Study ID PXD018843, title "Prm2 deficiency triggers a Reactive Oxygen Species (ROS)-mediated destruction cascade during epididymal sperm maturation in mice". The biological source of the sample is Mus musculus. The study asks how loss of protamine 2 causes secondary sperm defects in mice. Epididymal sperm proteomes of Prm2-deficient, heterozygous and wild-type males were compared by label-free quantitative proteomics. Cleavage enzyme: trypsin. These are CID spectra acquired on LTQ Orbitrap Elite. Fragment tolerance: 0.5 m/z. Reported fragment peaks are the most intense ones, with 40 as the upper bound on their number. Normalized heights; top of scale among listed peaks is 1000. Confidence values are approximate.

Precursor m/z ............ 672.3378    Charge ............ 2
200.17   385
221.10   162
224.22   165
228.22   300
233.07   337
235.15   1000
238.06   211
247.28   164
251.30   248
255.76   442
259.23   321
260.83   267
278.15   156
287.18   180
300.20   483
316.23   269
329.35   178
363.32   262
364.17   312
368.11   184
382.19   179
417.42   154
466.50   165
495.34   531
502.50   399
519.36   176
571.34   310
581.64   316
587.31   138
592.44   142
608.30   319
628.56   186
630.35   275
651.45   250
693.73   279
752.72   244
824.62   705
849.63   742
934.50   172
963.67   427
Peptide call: NLHNITGVLM[+15.9949]TD [0.99]
Molecular formula: C56H94N16O20S
Mass error: +4.4 ppm
Share of listed intensity explained: 33%
Cleavages seen: 6 of 11
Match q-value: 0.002
Precursor neutral mass: 1342.661 Da
Specificity: one end was not made by the enzyme
Order not shown by the fragments: N1-L2, H3-I5, G7-V8, T11-D12
Peak assignments:
| m/z | ion |
|---|---|
| 200.17 | a2 |
| 228.22 | b2 |
| 235.15 | y2 |
| 382.19 | y3 |
| 495.34 | y4 |
| 592.44 | b5 |
| 651.45 | y6 |
| 693.73 | b6 |
| 752.72 | y7 |
| 849.63 | b8 |